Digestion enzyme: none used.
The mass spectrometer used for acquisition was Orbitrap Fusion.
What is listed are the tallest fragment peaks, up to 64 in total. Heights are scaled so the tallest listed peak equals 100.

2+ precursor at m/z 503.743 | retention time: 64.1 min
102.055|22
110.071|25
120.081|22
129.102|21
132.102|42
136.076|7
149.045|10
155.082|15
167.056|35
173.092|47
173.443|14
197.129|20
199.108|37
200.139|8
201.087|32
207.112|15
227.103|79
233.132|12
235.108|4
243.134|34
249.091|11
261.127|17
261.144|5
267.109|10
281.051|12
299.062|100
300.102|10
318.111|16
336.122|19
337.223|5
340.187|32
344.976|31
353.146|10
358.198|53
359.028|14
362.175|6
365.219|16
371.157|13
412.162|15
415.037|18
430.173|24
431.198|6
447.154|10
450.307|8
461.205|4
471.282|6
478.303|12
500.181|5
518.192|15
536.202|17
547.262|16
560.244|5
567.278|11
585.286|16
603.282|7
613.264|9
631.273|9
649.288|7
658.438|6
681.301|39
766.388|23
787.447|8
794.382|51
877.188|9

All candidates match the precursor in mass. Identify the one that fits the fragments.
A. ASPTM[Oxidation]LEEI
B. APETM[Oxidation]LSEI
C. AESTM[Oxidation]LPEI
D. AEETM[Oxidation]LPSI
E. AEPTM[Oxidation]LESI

C, AESTM[Oxidation]LPEI.

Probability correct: 99%
Matched peaks: immonium E = 102.06 | y1 = 132.10 | a2 = 173.09 | b2 = 201.09 | y2-H2O = 243.13 | y2 = 261.14 | internal-STM[Oxidation]-H2O = 318.11 | internal-STM[Oxidation] = 336.12 | y3-H2O = 340.19 | y3 = 358.20 | internal-TM[Oxidation]L = 362.18 | b4-H2O = 371.16 | y4 = 471.28 | b5-H2O = 518.19 | b5 = 536.20 | b6-CH4SO = 585.29 | b6-H2O = 631.27 | b6 = 649.29